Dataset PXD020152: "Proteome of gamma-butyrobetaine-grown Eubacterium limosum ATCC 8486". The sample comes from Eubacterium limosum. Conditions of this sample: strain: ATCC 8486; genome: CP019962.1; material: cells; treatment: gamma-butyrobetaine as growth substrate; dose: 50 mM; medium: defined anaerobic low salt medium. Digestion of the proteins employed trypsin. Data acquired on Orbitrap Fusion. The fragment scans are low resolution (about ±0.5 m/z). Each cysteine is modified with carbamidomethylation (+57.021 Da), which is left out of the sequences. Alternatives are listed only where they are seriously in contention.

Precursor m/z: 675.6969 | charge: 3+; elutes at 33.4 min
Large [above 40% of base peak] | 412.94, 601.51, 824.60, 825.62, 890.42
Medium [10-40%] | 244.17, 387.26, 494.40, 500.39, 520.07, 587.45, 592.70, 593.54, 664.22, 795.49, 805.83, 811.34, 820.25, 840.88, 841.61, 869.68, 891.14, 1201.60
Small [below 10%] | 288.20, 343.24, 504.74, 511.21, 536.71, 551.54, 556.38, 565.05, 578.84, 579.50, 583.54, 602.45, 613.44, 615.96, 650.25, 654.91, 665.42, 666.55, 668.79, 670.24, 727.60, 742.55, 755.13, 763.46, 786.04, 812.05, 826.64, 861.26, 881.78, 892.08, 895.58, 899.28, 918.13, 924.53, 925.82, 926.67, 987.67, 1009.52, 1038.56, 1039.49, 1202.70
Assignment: GSTHADLIENYPNLLVLR
Match probability: 99%
Next best: -
Mass error: -0.1 ppm
Matched intensity: 58%
Organism: Eubacterium limosum
Precursor neutral mass: 2024.069 Da
Matched peaks:
y2: 288.20
y3: 387.26
y4: 500.39
y5: 613.44
y6: 727.60
y7: 824.60
y7²⁺: 412.94
y8: 987.67
y8²⁺: 494.40
y9²⁺: 551.54
y10²⁺: 615.96
y15²⁺: 890.42
b8: 795.49
b9: 924.53
b10: 1038.56
b10²⁺: 520.07
b11: 1201.60
b11²⁺: 601.51
b14²⁺: 763.46
b15²⁺: 820.25
b16²⁺: 869.68
y7+i: 825.62
b10+i: 1039.49
b11+i: 1202.70